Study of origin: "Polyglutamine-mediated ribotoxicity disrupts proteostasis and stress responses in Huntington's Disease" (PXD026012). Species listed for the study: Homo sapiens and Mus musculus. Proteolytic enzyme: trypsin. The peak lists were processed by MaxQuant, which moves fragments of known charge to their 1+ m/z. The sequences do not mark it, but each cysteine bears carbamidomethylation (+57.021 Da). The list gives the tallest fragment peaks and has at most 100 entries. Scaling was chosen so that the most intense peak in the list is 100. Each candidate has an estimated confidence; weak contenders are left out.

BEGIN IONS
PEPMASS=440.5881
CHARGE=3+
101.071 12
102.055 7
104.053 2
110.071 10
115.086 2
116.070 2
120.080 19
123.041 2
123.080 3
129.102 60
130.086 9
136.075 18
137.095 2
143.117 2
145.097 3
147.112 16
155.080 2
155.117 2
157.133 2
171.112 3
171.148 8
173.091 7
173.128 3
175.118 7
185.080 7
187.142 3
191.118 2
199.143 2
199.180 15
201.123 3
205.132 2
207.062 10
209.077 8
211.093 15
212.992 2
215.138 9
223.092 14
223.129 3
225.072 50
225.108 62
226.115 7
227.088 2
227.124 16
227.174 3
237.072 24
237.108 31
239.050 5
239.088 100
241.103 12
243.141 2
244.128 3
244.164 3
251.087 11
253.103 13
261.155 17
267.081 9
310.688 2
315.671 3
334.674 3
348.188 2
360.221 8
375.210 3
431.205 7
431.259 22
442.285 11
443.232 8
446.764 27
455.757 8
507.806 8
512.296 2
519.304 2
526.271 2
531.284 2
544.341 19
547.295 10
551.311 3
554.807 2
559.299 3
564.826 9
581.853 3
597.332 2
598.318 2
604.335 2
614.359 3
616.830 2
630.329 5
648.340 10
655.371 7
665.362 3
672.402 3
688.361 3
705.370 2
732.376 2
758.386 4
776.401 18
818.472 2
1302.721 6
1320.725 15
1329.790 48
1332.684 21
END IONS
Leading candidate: AFRTATQLAVNK
Assignment confidence: 90%
PTMs: none | Elemental formula: C58H98N18O17 | Calculated mass: 1318.7357 Da | Precursor mass error: +5.1 ppm | Explained intensity: 26% | Bond coverage: 8 of 11 | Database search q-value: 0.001 | Stretches of unproven order: A1-R3, T4-A5
Ion assignments: y1 at 147.112 | y2 at 261.155 | y3 at 360.221 | y4 at 431.259 | y5 at 544.341 | y6 at 672.402 | b3 at 375.210 | b5 at 547.295 | b6 at 648.340 | b7 at 776.401 | y1-H2O at 129.102 | y1-NH3 at 130.086 | y2-H2O at 243.141 | y2-NH3 at 244.128 | y6-NH3 at 655.371 | b6-H2O at 630.329 | b6-H2O 2+ at 315.671 | b7-H2O at 758.386 | a2 at 191.118 | a5 at 519.304 | Q immonium at 101.071 | F immonium at 120.080